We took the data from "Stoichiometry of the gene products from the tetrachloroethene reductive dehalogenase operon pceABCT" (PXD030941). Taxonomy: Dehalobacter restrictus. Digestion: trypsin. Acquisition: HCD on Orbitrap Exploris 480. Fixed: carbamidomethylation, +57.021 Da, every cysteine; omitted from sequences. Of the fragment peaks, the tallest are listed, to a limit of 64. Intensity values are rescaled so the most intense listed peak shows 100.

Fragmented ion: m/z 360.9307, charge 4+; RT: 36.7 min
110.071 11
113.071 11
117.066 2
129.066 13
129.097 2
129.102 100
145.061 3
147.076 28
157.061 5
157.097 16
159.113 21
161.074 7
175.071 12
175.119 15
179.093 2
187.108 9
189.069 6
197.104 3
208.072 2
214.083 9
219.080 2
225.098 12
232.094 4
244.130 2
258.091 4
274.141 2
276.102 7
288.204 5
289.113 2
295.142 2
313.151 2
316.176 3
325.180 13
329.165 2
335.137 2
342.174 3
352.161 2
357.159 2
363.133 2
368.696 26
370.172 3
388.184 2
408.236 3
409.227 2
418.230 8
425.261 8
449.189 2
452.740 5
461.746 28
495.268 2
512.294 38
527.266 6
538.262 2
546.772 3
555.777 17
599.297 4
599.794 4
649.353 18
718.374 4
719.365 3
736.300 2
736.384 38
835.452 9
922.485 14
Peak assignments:
- y1 +R, 175.119
- y2 +I, 288.204
- y3 +H, 425.261
- y4 +S, 512.294
- y5 +H, 649.353
- y5(2+), 325.180
- y6 +S, 736.384
- y6(2+), 368.696
- y7 +V, 835.452
- y7(2+), 418.230
- y8 +S, 922.485
- y8(2+), 461.746
- y9(2+) +M, 527.266
- y10(2+) +G, 555.777
- y11(2+) +S, 599.297
- b2 +GV, 157.097
- b3 +S, 244.130
- b5 +SG, 388.184
- y3-NH3, 408.236
- y4-NH3, 495.268
- y5-H2O(2+), 316.176
- y6-H2O, 718.374
- y6-NH3, 719.365
- y7-H2O(2+), 409.227
- y8-H2O(2+), 452.740
- y10-H2O(2+), 546.772
- b4-H2O, 313.151
- b5-H2O, 370.172
- a2, 129.102
- int. SG-CO, 117.066
- int. SG, 145.061
- int. SS-CO, 147.076
- int. SS-H2O, 157.061
- int. VS-CO, 159.113
- int. GM-CO, 161.074
- int. SS, 175.071
- int. VS, 187.108
- int. GM, 189.069
- int. SH-CO, 197.104
- int. SSG-H2O, 214.083
- int. MS, 219.080
- int. SH, 225.098
- int. SSG, 232.094
- int. SGM-H2O, 258.091
- int. VSS, 274.141
- int. SGM, 276.102
- int. SSGM, 363.133
- int. SHSH, 449.189
- imm. H, 110.071
- y11(2+) 13C, 599.794
Top candidate: GVSSGMSVSHSHIR, very strong, 99%
Modified residues: none; Elemental formula: C58H97N21O20S; Matched intensity: 92%; Bonds covered: 12 of 13; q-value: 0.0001; From protein: Large ribosomal subunit protein bL28 (rpmB, A0A857DHM6); Taxon: Dehalobacter restrictus; Order taken from the database: G1-V2